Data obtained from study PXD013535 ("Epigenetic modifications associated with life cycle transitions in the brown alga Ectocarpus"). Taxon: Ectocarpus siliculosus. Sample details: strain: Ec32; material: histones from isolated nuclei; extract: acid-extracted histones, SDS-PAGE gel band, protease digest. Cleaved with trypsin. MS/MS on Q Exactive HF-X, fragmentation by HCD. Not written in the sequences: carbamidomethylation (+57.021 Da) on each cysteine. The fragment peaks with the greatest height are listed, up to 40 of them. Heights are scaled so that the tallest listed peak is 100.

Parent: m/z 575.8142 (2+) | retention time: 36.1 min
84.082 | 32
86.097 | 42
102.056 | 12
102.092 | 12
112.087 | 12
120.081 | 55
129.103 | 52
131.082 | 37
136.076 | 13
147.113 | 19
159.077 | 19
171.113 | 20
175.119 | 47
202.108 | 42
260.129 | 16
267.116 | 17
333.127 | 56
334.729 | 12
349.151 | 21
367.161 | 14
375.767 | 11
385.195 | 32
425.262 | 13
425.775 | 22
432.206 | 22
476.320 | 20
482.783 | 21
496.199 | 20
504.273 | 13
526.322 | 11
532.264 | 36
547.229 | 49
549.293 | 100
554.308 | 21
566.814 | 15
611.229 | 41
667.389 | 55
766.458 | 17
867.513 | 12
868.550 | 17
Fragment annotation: 86.097 (immonium L/I), 102.056 (a1), 112.087 (immonium R-NH3), 159.077 (a2), 175.119 (y1), 367.161 (b4-H2O), 425.262 (y3), 482.783 (y8++), 554.308 (y4), 566.814 (prec-H2O++), 667.389 (y5), 766.458 (y6), 867.513 (y7)
Leading candidate: EGPTVIEHIR
Conf.: 99%
Modified residues: none; Monoisotopic mass: 1149.6142 Da; Error: -0.3 ppm; Explained intensity: 27%; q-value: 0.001; Neutral mass: 1149.614 Da; Residues the ladder does not order: E1-G2, H8-I9